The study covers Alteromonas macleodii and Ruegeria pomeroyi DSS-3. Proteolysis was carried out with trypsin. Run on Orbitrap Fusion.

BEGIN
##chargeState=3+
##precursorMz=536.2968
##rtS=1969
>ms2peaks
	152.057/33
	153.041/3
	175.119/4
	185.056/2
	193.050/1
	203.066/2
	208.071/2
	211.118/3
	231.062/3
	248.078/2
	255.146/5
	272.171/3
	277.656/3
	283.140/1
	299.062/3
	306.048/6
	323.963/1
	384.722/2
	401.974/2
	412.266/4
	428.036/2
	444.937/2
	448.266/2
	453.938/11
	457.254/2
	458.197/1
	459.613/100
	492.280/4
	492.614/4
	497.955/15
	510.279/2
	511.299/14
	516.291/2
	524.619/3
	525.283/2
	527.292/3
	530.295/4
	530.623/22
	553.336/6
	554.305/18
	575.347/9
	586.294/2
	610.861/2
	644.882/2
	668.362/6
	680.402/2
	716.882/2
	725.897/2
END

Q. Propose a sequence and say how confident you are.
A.
* DDARKPLTRPANPR, confident, 99%

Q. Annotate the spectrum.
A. 175.119 [y1], 272.171 [y2], 457.254 [y4], 554.305 [y5], 277.656 [y5++], 511.299 [y9++], 575.347 [y10++], 459.613 [y12+++], 497.955 [y13+++], 231.062 [b2], 458.197 [b4], 586.294 [b5], 527.292 [b9++], 668.362 [b12++], 716.882 [b13++], 255.146 [y2-NH3], 644.882 [y11-NH3++], 680.402 [y12-NH3++], 203.066 [a2], 530.295 [p-H2O+++], 530.623 [p-NH3+++], 283.140 [int PAN]